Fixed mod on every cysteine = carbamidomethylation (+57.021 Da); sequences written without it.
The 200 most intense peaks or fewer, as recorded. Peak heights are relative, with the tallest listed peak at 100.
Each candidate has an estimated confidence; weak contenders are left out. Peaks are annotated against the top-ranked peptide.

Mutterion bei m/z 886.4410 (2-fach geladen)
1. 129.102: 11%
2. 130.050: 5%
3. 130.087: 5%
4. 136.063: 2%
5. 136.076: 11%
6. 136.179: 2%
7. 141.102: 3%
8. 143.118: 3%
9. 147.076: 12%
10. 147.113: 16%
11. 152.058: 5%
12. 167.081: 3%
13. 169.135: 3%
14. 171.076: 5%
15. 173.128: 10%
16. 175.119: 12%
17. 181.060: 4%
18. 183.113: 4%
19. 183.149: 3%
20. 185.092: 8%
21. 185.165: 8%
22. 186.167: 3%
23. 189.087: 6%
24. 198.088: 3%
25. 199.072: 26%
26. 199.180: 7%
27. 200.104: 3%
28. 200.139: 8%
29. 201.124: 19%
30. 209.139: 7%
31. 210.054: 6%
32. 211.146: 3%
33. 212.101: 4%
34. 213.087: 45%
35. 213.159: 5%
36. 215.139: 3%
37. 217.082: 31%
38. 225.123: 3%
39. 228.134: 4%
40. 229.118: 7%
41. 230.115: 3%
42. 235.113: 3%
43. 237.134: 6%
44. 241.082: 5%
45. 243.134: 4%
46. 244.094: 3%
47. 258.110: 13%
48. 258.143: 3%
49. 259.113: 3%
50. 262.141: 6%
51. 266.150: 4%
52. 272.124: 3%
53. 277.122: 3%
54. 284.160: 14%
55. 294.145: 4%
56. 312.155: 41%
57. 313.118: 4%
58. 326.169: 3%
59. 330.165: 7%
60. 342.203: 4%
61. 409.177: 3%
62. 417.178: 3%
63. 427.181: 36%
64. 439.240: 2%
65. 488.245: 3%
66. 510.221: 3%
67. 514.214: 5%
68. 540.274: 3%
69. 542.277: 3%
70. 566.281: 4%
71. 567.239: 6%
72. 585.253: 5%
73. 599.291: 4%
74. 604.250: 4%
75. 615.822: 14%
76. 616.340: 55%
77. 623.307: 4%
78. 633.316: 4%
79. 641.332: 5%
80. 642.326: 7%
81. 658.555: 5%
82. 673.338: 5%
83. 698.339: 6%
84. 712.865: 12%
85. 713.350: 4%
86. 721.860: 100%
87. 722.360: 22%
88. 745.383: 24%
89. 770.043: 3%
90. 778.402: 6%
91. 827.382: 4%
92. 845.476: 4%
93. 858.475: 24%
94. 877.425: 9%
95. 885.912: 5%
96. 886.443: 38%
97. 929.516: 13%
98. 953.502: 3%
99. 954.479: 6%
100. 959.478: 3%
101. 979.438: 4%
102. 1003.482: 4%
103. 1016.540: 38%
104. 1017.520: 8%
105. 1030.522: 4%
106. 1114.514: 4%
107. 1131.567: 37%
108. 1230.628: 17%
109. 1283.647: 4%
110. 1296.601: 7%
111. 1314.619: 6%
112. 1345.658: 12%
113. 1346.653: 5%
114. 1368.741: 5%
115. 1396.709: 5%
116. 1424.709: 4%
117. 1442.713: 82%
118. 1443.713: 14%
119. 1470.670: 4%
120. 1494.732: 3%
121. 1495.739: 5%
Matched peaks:
y1	147.113
y2	262.141
y5	616.340
y6	745.383
y7	858.475
y8	929.516
y9	1016.540
y10	1131.567
y10 2+	566.281
y11	1230.628
y11 2+	615.822
y12	1345.658
y12 2+	673.338
y13	1442.713
y13 2+	721.860
y14 2+	778.402
b2	217.082
b3	330.165
y1-H2O	129.102
y1-NH3	130.087
y13-H2O	1424.709
y13-H2O 2+	712.865
y13-NH3 2+	713.350
b2-H2O	199.072
b3-H2O	312.155
b6-H2O	623.307
a2	189.087
precursor-H2O 2+	877.425
precursor 2+	886.443
int SI-CO	173.128
int SI-H2O	183.113
int IP-CO	183.149
int PD-CO	185.092
int SI	201.124
int IP	211.146
int PD	213.087
int LE-CO	215.139
int LE-H2O	225.123
int LE	243.134
int IPD	326.169
int PDVD	427.181
int PDVDS	514.214
int PDVDSA	585.253
y13 2+ iso1	722.360
y12 iso1	1346.653
y13 iso1	1443.713
What it could be:
1. ESIPDVDSALEPTRDK: very high, 99%
Modifications: none
Formula: C74H122N20O30
Theoretical neutral mass: 1770.8636 Da
Cleavages seen: 12 of 15
From protein: Dynein light intermediate chain (dli-1, G5ED34)
Organism: Caenorhabditis elegans

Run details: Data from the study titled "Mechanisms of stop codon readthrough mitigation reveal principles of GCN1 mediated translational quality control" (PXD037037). Species in the dataset: Caenorhabditis elegans and Homo sapiens. The peptides come from proteins digested with trypsin. Acquisition: HCD on Q Exactive HF.